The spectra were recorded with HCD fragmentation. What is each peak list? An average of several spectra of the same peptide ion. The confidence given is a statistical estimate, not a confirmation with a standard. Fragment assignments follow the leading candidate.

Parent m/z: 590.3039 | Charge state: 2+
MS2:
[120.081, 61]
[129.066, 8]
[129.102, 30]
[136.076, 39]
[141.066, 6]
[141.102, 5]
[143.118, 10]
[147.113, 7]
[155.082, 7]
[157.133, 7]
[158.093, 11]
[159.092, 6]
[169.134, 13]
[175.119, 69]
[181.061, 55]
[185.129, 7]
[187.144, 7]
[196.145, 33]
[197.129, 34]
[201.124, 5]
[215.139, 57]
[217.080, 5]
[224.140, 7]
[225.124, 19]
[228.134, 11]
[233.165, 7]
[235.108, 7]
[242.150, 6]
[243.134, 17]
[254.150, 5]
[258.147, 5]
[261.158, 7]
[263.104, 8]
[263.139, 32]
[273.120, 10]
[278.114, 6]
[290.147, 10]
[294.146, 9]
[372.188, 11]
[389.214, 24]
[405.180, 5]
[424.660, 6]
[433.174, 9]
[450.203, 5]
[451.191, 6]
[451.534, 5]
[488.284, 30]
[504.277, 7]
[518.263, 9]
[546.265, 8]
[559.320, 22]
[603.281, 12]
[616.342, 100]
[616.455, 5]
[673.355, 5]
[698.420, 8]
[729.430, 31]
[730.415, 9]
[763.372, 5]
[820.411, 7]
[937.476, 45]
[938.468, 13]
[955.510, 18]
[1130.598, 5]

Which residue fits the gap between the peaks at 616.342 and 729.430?
Gap of 113.088 observed, consistent with residue mass 113.084 for leucine or isoleucine (L/I).

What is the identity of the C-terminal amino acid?
R, arginine.

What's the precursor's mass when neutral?
1178.593 Da, found by subtracting 1.00728 from the m/z and multiplying the difference by 2.

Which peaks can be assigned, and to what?
175.12 y(1) | 290.15 y(2) | 389.21 y(3) | 488.28 y(4) | 559.32 y(5) | 616.34 y(6) | 729.43 y(7) | 937.48 y(8) | 243.13 b(2) | 158.09 y(1)-NH3 | 273.12 y(2)-NH3 | 372.19 y(3)-NH3 | 225.12 b(2)-H2O | 433.17 b(3)-H2O | 603.28 b(5)-H2O | 215.14 a(2) | 129.07 internal GA | 228.13 internal GAV | 242.15 internal LGA | 450.20 internal Y[Nitro]LGA | 136.08 immonium Y | 938.47 y(8)+i

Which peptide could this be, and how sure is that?
ELY[Nitro]LGAVVDR
Certainty: firm